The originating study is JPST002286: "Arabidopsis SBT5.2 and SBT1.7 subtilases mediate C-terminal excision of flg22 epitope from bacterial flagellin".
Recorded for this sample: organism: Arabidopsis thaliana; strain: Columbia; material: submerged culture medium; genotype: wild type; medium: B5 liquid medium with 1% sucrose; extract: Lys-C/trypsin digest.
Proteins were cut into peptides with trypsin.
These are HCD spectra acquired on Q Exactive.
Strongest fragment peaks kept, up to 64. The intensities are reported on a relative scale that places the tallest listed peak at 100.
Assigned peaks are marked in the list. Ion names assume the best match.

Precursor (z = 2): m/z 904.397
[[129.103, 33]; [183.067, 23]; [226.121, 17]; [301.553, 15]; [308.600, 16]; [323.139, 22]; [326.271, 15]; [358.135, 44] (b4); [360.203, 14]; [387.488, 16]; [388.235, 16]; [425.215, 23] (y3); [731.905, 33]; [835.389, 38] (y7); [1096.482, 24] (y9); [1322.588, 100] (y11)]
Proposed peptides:
- GANDKPETC(cam)PPTDYSR: 90%
Mods: carbamidomethylation on C9 | Molecular formula: C74H114N22O29S | Matched intensity: 51% | Cleavages seen: 5 of 15 | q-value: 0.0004